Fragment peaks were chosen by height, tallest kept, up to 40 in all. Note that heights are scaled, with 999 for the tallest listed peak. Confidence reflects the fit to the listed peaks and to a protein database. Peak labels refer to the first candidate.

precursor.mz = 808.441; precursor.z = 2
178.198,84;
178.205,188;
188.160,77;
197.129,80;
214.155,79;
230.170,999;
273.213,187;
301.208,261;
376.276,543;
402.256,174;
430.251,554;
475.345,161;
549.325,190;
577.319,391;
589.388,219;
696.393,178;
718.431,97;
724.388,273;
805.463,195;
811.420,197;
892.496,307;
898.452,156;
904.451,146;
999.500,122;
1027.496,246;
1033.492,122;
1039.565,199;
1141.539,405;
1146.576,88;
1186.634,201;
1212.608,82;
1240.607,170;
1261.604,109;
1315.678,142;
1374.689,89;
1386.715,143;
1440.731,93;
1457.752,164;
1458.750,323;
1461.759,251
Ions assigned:
* 230.170 = tag ion
* 273.213 = a_1
* 301.208 = b_1
* 376.276 = y_1
* 402.256 = a_2
* 430.251 = b_2
* 475.345 = y_2
* 549.325 = a_3
* 577.319 = b_3
* 589.388 = y_3
* 696.393 = a_4
* 718.431 = y_4
* 724.388 = b_4
* 805.463 = y_5
* 811.420 = b_5
* 892.496 = y_6
* 898.452 = b_6
* 999.500 = a_7
* 1027.496 = b_7
* 1039.565 = y_7
* 1141.539 = b_8
* 1186.634 = y_8
* 1212.608 = a_9
* 1240.607 = b_9
* 1315.678 = y_9
Match: [TMT6plex]-AEFFSSENVK[TMT6plex]
Assignment confidence: near certain, 99%
Modified residues: a TMT 6/10/11-plex tag on the N-terminus and a TMT 6/10/11-plex tag on K10
Backbone bonds with an ion: 9 of 9
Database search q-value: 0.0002
From protein: C1GALT1-specific chaperone 1 (C1galt1c1, Q9JMG2)
Residues whose order the peaks leave open: none

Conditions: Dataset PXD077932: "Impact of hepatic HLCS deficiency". Sample source (organism): Mus musculus. Digestion enzyme: trypsin. The peptide ions were fragmented by HCD; the mass spectrometer was Orbitrap Fusion Lumos.